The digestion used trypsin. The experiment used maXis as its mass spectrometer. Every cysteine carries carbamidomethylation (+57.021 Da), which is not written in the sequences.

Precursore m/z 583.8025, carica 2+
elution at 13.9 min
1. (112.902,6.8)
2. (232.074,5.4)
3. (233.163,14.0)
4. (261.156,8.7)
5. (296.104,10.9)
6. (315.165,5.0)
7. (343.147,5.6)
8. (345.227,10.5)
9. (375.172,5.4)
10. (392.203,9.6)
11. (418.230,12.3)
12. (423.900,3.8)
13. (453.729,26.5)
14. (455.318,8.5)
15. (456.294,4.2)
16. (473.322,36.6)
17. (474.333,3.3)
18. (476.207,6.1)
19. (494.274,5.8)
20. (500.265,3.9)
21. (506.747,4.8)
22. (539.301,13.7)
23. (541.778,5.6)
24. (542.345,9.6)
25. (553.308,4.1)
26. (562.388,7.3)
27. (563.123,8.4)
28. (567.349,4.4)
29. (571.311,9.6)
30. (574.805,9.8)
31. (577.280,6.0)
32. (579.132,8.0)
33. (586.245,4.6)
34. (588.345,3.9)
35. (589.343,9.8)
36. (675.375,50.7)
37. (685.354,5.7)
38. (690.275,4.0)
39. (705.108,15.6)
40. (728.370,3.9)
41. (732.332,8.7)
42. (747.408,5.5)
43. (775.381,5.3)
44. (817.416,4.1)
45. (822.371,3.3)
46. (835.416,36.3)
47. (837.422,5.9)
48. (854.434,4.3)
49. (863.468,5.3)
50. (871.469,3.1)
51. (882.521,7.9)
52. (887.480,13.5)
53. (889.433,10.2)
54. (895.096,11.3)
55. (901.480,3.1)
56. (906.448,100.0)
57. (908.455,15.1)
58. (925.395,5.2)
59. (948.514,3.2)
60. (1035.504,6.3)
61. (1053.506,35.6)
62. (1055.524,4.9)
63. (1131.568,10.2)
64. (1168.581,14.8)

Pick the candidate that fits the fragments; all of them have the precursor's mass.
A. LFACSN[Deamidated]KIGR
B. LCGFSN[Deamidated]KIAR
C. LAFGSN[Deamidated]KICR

Answer: A
The b and y ions that match come to 10 for A, 1 for B and 2 for C.

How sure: 0.99
Assigned peaks:
232.074 → internal AC
233.163 → a2
261.156 → b2
345.227 → y3
453.729 → y8^2+
456.294 → y4-17
473.322 → y4
571.311 → y5-17
574.805 → prec-18^2+
588.345 → y5
675.375 → y6
822.371 → b7
835.416 → y7
889.433 → y8-17
906.448 → y8
1035.504 → y9-18
1053.506 → y9